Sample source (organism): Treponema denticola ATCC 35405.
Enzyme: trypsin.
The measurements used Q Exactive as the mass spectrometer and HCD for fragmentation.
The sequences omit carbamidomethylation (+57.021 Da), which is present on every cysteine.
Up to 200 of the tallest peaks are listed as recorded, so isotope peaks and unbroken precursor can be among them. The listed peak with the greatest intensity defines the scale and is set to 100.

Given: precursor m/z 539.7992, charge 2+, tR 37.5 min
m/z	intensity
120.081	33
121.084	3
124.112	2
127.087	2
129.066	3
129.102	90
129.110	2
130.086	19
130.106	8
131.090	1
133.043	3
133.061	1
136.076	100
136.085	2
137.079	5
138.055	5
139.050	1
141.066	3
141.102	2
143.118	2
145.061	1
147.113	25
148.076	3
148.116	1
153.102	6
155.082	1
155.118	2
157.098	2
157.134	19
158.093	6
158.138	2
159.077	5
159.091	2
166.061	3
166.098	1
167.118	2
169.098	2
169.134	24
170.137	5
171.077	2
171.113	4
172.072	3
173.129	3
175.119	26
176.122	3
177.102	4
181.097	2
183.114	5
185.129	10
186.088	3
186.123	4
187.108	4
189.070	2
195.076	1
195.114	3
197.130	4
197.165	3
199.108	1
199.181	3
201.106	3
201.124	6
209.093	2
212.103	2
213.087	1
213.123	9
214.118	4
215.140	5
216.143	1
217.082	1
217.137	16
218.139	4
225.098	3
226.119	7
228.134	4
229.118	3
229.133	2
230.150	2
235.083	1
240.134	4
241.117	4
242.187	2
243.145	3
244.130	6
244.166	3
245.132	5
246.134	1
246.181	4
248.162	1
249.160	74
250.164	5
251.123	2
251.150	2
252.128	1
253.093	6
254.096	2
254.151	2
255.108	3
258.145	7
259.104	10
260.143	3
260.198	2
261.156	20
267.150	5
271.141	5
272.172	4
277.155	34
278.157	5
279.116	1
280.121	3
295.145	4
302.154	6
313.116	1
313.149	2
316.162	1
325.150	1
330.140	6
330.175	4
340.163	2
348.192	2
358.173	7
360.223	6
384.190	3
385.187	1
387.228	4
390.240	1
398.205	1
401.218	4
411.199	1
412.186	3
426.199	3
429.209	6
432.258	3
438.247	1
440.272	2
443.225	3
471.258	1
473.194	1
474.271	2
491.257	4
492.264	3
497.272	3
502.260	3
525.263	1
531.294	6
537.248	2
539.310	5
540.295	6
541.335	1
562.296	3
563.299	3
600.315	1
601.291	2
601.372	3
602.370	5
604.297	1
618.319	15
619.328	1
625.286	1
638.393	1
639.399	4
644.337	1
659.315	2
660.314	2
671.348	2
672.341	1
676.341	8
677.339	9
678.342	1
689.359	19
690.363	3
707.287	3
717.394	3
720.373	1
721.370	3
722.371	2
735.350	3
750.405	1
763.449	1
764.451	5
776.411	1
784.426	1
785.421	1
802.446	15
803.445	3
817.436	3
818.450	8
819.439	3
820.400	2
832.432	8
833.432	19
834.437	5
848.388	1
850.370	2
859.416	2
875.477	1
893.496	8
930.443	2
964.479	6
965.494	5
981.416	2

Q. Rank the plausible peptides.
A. {"IYLASGNVNK": "99%"}

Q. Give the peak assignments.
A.
147.113 y1
261.156 y2
360.223 y3
474.271 y4
531.294 y5
618.319 y6
689.359 y7
802.446 y8
277.155 b2
390.240 b3
818.450 b8
129.102 y1-H2O
130.086 y1-NH3
243.145 y2-H2O
244.130 y2-NH3
600.315 y6-H2O
601.291 y6-NH3
671.348 y7-H2O
672.341 y7-NH3
784.426 y8-H2O
249.160 a2
259.104 int. SGN
271.141 int. GNV
330.140 int. ASGN
348.192 int. YLA
358.173 int. SGNV
136.076 imm Y
130.106 y1-H2O 13C
131.090 y1-NH3 13C
137.079 imm Y 13C
148.116 y1 13C
250.164 a2 13C
278.157 b2 13C
619.328 y6 13C
690.363 y7 13C
803.445 y8 13C

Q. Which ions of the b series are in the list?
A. b2, b3 and b8.

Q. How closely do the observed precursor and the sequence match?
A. Taking 539.7982 as the calculated m/z, the error equals +1.8 ppm.

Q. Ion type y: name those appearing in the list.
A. y1, y2, y3, y4, y5, y6, y7 and y8.